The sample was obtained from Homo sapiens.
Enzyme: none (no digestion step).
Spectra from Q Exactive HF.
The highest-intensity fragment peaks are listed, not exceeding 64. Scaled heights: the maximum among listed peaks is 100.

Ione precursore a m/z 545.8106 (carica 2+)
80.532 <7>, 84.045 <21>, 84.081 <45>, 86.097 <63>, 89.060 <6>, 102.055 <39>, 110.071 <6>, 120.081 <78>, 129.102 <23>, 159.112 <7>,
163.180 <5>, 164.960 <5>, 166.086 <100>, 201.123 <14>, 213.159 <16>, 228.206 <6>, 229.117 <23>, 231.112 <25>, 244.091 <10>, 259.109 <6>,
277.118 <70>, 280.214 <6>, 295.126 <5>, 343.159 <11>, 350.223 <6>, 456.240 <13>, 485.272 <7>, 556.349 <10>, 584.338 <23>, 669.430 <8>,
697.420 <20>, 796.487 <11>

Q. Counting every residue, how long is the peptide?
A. Number of residues: 9.

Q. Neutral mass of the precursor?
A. The neutral mass is 1089.607 Da, from (m/z − 1.00728) × 2.

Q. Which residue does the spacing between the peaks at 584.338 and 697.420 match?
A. It works out to 113.082, which fits leucine or isoleucine (L/I) (residue mass 113.084).

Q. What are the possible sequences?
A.
- KLDQVLVEF	0.99

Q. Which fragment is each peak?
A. Imm-E-H2O (84.045); Imm-K-NH3 (84.081); Imm-L/I (86.097); Imm-E (102.055); Imm-F (120.081); y1 (166.086); int. LD-CO (201.123); int. VL (213.159); int. LD (229.117); int. DQ (244.091); y2-H2O (277.118); y2 (295.126); int. DQV (343.159); int. LDQV (456.240); b4 (485.272); b5 (584.338); a6 (669.430); b6 (697.420); b7 (796.487)

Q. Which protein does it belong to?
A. Exostosin-like 3 (EXTL3, O43909), residues 390 to 398.

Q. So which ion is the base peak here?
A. The identity of the m/z 166.086 peak is y1: the last residue (F), charge 1+.

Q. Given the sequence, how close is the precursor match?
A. A theoretical m/z of 545.8108 puts the error at -0.3 ppm.

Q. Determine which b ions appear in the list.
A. b4, b5, b6 and b7.